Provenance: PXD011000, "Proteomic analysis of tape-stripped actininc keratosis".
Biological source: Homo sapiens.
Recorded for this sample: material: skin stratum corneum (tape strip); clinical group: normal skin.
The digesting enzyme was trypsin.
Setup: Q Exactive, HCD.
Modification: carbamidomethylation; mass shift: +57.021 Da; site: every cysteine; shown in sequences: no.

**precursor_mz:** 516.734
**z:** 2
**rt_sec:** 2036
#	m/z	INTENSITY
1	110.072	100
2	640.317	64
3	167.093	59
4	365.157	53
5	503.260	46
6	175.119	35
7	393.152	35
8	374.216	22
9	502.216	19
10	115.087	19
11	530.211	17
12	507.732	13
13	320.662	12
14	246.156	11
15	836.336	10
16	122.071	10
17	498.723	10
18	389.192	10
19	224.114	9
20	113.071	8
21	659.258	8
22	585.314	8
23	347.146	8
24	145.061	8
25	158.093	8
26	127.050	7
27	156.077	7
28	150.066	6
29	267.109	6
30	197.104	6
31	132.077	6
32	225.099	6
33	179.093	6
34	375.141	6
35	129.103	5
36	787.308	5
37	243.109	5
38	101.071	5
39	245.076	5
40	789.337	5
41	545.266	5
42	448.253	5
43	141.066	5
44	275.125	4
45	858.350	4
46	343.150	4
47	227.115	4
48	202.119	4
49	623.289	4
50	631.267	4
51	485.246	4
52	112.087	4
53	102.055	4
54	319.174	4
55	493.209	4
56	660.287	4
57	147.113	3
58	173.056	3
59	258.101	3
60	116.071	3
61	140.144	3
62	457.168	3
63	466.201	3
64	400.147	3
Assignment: (pyro)-QGSHHEQAR (firm)
Modified residues: cyclisation to pyroglutamate on the N-terminus
Molecular formula: C41H61N17O15
Monoisotopic mass: 1031.4533 Da
Share of listed intensity explained: 68%
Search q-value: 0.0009
Protein match: Filaggrin (FLG, P20930)
Taxon: Homo sapiens
Precursor neutral mass: 1031.453 Da
Residues whose order the peaks leave open: Q1-S3
Labelled peaks: 101.071 is Imm-Q | 102.055 is Imm-E | 110.072 is Imm-H | 112.087 is Imm-R-NH3 | 127.050 is int GS-H2O | 141.066 is a2 | 145.061 is int GS | 158.093 is y1-NH3 | 175.119 is y1 | 197.104 is int SH-CO | 225.099 is int SH | 246.156 is y2 | 267.109 is int HE | 275.125 is int HH | 320.662 is y5++ | 365.157 is a4 | 374.216 is y3 | 375.141 is b4-H2O | 389.192 is y6++ | 393.152 is b4 | 485.246 is y4-H2O | 502.216 is a5 | 503.260 is y4 | 507.732 is precursor-H2O++ | 530.211 is b5 | 623.289 is y5-NH3 | 640.317 is y5 | 659.258 is b6 | 787.308 is b7 | 858.350 is b8